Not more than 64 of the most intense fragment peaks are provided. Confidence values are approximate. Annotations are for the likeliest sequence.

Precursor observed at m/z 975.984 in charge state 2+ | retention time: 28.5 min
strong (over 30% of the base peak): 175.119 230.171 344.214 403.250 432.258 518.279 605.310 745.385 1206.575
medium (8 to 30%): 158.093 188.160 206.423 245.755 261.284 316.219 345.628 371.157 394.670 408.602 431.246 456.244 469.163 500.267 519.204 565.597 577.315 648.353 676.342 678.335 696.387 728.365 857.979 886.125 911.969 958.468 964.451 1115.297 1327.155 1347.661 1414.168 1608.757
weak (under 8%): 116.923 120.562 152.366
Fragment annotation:
| m/z | ion |
|---|---|
| 175.119 | y(1) +R |
| 432.258 | y(4) +GLS |
| 745.385 | y(7) +PSE |
| 344.214 | b(1) +(tmt)-N |
| 431.246 | b(2) +S |
| 518.279 | b(3) +S |
| 605.310 | b(4) +S |
| 676.342 | b(5) +A |
| 964.451 | b(9) |
| 1206.575 | b(11) +LE |
| 158.093 | y(1)-NH3 |
| 728.365 | y(7)-NH3 |
| 500.267 | b(3)-H2O |
| 316.219 | a(1) |
| 403.250 | a(2) |
| 577.315 | a(4) |
| 648.353 | a(5) |
| 371.157 | int PSEG |
| 230.171 | whole tag |
Possible peptides: {"(tmt)-NSSSAGSGSLEPSEGLSR": "99%"}
Intensity explained: 72%
Cleavages seen: 9 of 17
Taxon: Mus musculus
Residues the ladder does not order: G6-S9, L10-E11, P12-E14, G15-S17

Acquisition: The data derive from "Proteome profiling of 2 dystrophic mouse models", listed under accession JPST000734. The biological material was derived from Mus musculus. The enzyme used for digestion was trypsin. Mass spectrometer Q Exactive, fragmentation HCD.